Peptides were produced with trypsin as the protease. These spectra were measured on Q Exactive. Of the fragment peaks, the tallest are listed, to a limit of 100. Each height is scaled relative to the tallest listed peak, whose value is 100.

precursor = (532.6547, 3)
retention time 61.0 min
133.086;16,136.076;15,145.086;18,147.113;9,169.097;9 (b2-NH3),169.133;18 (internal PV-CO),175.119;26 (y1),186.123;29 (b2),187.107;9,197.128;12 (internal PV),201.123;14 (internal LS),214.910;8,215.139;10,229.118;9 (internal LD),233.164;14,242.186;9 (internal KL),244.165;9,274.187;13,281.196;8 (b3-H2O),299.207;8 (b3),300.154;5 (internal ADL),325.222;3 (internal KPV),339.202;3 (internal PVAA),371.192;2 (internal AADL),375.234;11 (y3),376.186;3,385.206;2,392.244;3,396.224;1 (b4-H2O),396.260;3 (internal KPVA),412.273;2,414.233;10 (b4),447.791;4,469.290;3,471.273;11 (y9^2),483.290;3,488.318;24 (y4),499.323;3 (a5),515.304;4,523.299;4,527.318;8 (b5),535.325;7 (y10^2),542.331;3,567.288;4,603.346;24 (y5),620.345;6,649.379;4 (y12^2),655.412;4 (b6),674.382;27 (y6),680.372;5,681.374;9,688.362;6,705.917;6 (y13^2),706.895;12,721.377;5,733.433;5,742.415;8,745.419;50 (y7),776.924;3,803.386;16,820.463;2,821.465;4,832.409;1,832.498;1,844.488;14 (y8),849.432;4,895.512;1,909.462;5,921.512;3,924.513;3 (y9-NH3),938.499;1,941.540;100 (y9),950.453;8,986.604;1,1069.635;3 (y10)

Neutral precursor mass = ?
In daltons, 1594.942, from (m/z − 1.00728) × 3.

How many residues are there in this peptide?
A total of 15 residues.

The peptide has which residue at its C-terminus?
Arginine, R.

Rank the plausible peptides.
  GKLDIKPVAADLLSR [secure, 99%]

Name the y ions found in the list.
y1, y3, y4, y5, y6, y7, y8, y9, y10, y12 and y13.